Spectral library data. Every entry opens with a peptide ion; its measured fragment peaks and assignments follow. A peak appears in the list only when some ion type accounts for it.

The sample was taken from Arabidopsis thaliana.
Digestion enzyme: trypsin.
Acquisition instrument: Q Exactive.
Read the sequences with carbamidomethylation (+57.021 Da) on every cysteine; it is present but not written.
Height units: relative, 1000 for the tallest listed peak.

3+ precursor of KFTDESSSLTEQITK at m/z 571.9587
492.247 ... 135 = b4
618.351 ... 325 = y5
621.289 ... 87 = b5
690.312 ... 115 = b6-H2O
708.316 ... 73 = b6
719.400 ... 1000 = y6
777.339 ... 130 = b7-H2O
832.479 ... 194 = y7
864.377 ... 274 = b8-H2O
882.389 ... 310 = b8
919.500 ... 180 = y8
Reliability: near certain

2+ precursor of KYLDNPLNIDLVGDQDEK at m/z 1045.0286
520.283 ... 167 = b4
553.299 ... 44 = int PLNID
617.296 ... 136 = b5-NH3
634.325 ... 64 = b5
691.293 ... 389 = y6
790.365 ... 171 = y7
826.447 ... 36 = b7-H2O
844.461 ... 61 = b7
903.447 ... 193 = y8
941.474 ... 45 = b8-NH3
958.506 ... 106 = b8
1018.474 ... 393 = y9
1036.019 ... 198 = precursor-H2O^2
1071.587 ... 126 = b9
1131.560 ... 209 = y10
1168.597 ... 89 = b10-H2O
1186.619 ... 171 = b10
1245.599 ... 257 = y11
1299.690 ... 142 = b11
1358.689 ... 151 = y12
1398.769 ... 268 = b12
1437.731 ... 93 = y13-H2O
1455.740 ... 1000 = y13
1569.785 ... 549 = y14
1684.811 ... 302 = y15
1797.895 ... 204 = y16
Reliability: near certain

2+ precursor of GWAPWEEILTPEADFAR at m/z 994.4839
413.171 ... 217 = int PEAD
579.283 ... 81 = y5
768.396 ... 81 = int PWEEIL
805.386 ... 837 = y7
828.404 ... 55 = y14-H2O^2
837.404 ... 122 = y14^2
906.437 ... 783 = y8
1019.522 ... 1000 = y9
1132.601 ... 517 = y10
1261.653 ... 615 = y11
1390.694 ... 610 = y12
1576.778 ... 242 = y13
1673.835 ... 892 = y14
Reliability: near certain

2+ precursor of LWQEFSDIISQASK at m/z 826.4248
405.180 ... 126 = int QEF
433.246 ... 98 = y4
520.274 ... 384 = y5
557.282 ... 111 = b4
633.357 ... 280 = y6
667.832 ... 223 = y12-H2O^2
746.443 ... 190 = y7
861.484 ... 128 = y8
948.506 ... 569 = y9
1095.573 ... 553 = y10
1224.615 ... 1000 = y11
1335.655 ... 308 = y12-NH3
1352.670 ... 705 = y12
Reliability: near certain

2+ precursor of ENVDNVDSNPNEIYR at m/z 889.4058
338.176 ... 94 = y2
451.275 ... 77 = y3
791.410 ... 595 = y6
905.459 ... 101 = y7
992.481 ... 449 = y8
1090.497 ... 91 = y9-NH3
1107.510 ... 1000 = y9
1206.584 ... 263 = y10
1320.620 ... 362 = y11
1435.649 ... 497 = y12
Reliability: near certain